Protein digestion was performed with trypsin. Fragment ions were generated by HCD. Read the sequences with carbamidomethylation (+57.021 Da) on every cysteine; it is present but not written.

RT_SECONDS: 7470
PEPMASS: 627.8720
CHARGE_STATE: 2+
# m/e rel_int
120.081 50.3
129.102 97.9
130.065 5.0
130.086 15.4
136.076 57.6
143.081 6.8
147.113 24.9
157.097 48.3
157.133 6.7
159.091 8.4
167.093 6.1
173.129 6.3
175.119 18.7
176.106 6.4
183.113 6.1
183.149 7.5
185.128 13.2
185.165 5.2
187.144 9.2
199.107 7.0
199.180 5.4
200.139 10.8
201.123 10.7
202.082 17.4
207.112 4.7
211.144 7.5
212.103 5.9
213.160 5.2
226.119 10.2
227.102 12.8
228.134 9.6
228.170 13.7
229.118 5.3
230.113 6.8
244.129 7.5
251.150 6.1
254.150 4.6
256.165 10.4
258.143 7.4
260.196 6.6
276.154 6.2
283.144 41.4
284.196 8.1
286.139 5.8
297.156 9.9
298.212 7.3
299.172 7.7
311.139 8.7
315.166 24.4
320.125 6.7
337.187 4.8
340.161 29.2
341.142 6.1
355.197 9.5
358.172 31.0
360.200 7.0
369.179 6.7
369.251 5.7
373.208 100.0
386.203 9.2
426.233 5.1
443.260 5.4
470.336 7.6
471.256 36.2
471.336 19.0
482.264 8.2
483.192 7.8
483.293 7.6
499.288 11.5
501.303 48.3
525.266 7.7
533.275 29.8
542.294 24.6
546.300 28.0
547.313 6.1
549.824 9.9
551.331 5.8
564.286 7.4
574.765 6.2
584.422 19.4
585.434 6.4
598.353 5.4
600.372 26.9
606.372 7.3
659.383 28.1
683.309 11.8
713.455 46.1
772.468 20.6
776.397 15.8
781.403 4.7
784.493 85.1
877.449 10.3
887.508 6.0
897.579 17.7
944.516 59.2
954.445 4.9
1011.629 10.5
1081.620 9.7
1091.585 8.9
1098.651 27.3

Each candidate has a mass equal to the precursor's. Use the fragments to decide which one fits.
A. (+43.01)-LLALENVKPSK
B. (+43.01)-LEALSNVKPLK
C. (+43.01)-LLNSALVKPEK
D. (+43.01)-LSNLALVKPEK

Option: D; peptide: (+43.01)-LSNLALVKPEK. How many b and y ions match? 4 for A, 7 for B, 12 for C and 15 for D.

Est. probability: 99%
Annotated peaks:
| m/z | ion |
|---|---|
| 129.102 | a1 |
| 130.086 | y1-NH3 |
| 147.113 | y1 |
| 157.097 | b1 |
| 157.133 | internal LA-CO |
| 185.128 | internal LA |
| 185.165 | internal LV-CO |
| 199.107 | internal PE-CO |
| 200.139 | internal NL-CO |
| 202.082 | internal SN |
| 213.160 | internal LV |
| 226.119 | b2-H2O |
| 227.102 | internal PE |
| 228.134 | internal NL |
| 228.170 | internal VK |
| 244.129 | b2 |
| 258.143 | y2-H2O |
| 276.154 | y2 |
| 284.196 | internal ALV |
| 297.156 | internal SNL-H2O |
| 298.212 | internal LAL |
| 299.172 | internal NLA |
| 315.166 | internal SNL |
| 340.161 | b3-H2O |
| 341.142 | b3-NH3 |
| 355.197 | y3-H2O |
| 358.172 | b3 |
| 373.208 | y3 |
| 386.203 | internal SNLA |
| 443.260 | a4 |
| 471.256 | b4 |
| 483.293 | y4-H2O |
| 501.303 | y4 |
| 525.266 | b5-NH3 |
| 542.294 | b5 |
| 549.824 | y10++ |
| 600.372 | y5 |
| 713.455 | y6 |
| 784.493 | y7 |
| 897.579 | y8 |
| 1081.620 | y10-NH3 |
| 1098.651 | y10 |